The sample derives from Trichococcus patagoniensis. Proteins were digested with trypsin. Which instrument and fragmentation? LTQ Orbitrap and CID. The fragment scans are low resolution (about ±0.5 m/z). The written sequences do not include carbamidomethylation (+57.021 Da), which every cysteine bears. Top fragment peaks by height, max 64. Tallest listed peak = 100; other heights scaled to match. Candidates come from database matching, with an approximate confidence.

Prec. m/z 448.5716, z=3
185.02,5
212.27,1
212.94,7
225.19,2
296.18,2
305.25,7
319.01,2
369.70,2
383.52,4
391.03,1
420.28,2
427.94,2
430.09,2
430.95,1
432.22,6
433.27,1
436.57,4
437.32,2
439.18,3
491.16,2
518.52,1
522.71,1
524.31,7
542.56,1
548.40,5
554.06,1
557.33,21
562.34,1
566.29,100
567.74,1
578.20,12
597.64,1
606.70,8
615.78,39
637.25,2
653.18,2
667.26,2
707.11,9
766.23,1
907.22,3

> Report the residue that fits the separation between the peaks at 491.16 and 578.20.
That is a gap of 87.04, so it matches serine (S) (residue mass 87.03).

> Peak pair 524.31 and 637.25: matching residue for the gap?
The distance between the peaks is 112.94, which fits the residue mass of leucine or isoleucine (L/I), 113.08.

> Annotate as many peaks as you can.
566.29 = y10++; 615.78 = y11++; 557.33 = y10-H2O++; 578.20 = y5+; 707.11 = y6+; 606.70 = y11-H2O++; 212.94 = b2+; 524.31 = b5+; 185.02 = a2+; 383.52 = b7++; 907.22 = y8+; 637.25 = b6+; 420.28 = y3+; 491.16 = y4+

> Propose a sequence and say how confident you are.
IVSHSIESACLK 99%